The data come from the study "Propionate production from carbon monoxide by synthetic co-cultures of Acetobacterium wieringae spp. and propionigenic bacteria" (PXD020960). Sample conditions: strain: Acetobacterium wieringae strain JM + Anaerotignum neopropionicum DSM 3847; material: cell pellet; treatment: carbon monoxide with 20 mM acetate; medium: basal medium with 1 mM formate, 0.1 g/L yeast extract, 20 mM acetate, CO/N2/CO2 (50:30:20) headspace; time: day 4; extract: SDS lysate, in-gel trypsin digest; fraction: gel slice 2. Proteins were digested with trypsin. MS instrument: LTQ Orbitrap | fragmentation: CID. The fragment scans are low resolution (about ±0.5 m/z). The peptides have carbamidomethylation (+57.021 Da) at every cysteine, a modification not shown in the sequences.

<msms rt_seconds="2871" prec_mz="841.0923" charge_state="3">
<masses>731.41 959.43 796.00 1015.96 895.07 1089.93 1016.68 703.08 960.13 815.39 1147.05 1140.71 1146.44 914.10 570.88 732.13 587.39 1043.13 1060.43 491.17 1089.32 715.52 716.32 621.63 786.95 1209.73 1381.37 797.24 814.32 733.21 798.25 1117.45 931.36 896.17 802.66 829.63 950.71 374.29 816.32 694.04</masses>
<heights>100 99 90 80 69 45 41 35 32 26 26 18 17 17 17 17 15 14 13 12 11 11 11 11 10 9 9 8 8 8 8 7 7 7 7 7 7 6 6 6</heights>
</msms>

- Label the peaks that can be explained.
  {"y3 +AKR": 374.29, "y6 +VEE": 731.41, "y7 +A": 802.66, "y10 +PLQ": 1140.71, "y10++": 570.88, "y11++ +T": 621.63, "y12++ +Y": 703.08, "y14++ +EG": 796.00, "y16++ +VV": 895.07, "y17++ +E": 959.43, "y18++ +L": 1015.96, "y19++ +F": 1089.93, "y20++ +N": 1147.05, "b4": 491.17, "b8": 931.36, "b9 +E": 1060.43, "b10 +G": 1117.45, "b12 +YT": 1381.37, "y12-H2O++": 694.04, "y14-H2O++": 786.95, "y17-H2O++": 950.71, "b7-H2O": 814.32, "b7-NH3": 815.39, "b7-NH3 isotope": 816.32}

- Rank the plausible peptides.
  NDNFLEVVEGYTPLQAVEEAKR - high, 99%

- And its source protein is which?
  Molybdopterin-dependent oxidoreductase (FXB42_01835, A0A5D0WW32, Acetobacterium wieringae), residues 546 to 567 (shared; other genes: 1).

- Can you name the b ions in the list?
  b4, b8, b9, b10 and b12.